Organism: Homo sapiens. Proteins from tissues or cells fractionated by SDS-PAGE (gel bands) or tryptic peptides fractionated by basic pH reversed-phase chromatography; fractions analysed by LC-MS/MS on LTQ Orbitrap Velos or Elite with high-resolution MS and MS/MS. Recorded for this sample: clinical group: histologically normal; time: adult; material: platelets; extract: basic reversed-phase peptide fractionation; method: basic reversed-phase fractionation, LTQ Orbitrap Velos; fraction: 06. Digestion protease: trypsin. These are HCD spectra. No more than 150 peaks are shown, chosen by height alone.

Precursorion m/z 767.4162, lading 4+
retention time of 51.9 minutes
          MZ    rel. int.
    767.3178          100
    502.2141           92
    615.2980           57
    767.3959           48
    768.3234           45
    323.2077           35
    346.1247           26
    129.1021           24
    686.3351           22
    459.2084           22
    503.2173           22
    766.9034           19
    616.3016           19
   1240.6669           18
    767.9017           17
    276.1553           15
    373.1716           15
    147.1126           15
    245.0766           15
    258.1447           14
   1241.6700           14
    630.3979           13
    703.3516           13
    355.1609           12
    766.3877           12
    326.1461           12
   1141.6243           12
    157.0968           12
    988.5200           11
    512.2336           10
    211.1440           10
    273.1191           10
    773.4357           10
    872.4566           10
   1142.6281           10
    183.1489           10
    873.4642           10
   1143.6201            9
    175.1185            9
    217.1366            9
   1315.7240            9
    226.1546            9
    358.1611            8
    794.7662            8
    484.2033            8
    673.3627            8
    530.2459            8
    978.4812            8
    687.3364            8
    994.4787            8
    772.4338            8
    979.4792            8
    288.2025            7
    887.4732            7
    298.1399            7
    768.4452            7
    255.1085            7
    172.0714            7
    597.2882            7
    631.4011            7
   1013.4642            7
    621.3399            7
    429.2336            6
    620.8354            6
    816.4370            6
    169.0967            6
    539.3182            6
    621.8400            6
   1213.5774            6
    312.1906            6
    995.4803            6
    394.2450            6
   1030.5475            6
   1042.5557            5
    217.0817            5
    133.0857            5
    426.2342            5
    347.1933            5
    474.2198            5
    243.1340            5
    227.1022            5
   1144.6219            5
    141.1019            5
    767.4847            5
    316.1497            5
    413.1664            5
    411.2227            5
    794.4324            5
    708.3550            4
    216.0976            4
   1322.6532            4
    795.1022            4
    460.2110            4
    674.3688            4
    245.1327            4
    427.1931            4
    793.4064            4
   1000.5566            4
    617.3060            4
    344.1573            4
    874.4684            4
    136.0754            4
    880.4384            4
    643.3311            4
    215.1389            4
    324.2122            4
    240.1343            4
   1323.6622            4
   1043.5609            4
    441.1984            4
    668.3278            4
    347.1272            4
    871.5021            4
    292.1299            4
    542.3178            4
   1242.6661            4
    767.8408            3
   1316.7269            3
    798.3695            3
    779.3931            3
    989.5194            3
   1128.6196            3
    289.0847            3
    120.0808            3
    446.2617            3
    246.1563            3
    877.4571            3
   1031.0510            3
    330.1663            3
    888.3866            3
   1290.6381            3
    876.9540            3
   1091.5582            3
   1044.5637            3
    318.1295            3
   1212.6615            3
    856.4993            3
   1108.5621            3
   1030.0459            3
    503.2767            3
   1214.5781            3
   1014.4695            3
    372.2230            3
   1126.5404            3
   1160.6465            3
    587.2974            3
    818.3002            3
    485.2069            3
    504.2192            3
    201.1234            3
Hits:
  (+43.01)-LTDELAPPKPPLPEGEVPPPRPPPPEEK - fairly high
PTMs: carbamylation on the N-terminus
Chemical formula: C140H220N34O43
Precursor error: +9.2 ppm
Matched intensity: 45%
Cleavages seen: 13 of 27
Protein match: Vinculin (VCL, P18206)
Residues: 854-881
Neutral mass: 3065.636 Da
Residues the ladder does not order: P10-L12, P13-V17, P18-R21, P22-E26
Fragment assignments:
m/z 502.2141: b4
m/z 615.2980: b5
m/z 323.2077: PPK internal
m/z 346.1247: TDE internal
m/z 129.1021: a1
m/z 686.3351: b6
m/z 459.2084: TDEL internal
m/z 503.2173: b4 iso1
m/z 616.3016: b5 iso1
m/z 1240.6669: y11
m/z 276.1553: y2
m/z 373.1716: b3
m/z 147.1126: y1
m/z 258.1447: b2
m/z 1241.6700: y11 iso1
m/z 630.3979: PPKPPL internal
m/z 355.1609: b3-H2O
m/z 157.0968: b1
m/z 512.2336: PEGEV internal
m/z 1315.7240: b12
m/z 358.1611: DEL internal
m/z 794.7662: y22^3 iso1
m/z 484.2033: b4-H2O
m/z 687.3364: b6 iso1
m/z 597.2882: b5-H2O
m/z 631.4011: PPKPPL internal iso1
m/z 621.3399: y11^2 iso1
m/z 620.8354: y11^2
m/z 621.8400: y11^2 iso2
m/z 394.2450: APPK internal
m/z 1030.5475: y19^2 iso1
m/z 474.2198: a4
m/z 413.1664: PEGE internal
m/z 411.2227: ELAP internal
m/z 794.4324: y22^3
m/z 795.1022: y22^3 iso2
m/z 460.2110: TDEL internal iso1
m/z 674.3688: y25^4
m/z 793.4064: y7
m/z 617.3060: b5 iso2
m/z 880.4384: b8
m/z 324.2122: PPK internal iso1
m/z 240.1343: b2-H2O
m/z 668.3278: b6-H2O
m/z 347.1272: TDE internal iso1
m/z 1242.6661: y11 iso2
m/z 1316.7269: b12 iso1
m/z 1031.0510: y19^2 iso2
m/z 1030.0459: y19^2
m/z 485.2069: b4-H2O iso1
m/z 504.2192: b4 iso2